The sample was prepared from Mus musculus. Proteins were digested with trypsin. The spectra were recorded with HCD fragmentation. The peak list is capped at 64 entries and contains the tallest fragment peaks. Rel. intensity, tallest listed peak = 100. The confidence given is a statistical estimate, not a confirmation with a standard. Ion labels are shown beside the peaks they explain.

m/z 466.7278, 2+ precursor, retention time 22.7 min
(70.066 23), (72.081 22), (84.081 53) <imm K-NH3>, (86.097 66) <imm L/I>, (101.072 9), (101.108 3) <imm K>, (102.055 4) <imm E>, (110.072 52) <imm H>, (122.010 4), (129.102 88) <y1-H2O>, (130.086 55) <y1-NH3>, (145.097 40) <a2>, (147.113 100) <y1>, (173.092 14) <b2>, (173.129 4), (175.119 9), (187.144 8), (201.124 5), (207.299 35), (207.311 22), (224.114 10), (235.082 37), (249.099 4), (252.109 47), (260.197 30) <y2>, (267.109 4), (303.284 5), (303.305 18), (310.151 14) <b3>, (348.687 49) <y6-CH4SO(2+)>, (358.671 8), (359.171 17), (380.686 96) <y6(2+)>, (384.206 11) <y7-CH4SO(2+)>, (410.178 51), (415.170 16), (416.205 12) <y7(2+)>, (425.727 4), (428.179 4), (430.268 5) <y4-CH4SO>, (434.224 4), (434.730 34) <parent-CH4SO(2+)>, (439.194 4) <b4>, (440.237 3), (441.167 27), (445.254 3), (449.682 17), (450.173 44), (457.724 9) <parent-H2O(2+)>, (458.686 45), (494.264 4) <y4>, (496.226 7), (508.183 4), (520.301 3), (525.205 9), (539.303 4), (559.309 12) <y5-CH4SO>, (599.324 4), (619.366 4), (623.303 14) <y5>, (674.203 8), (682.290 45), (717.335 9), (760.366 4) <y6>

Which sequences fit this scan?
1) TAHEM[Oxidation]SLK	near certain

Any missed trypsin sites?
Count: 0.

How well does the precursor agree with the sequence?
The theoretical value, m/z 466.7289, yields a relative error of -2.4 ppm.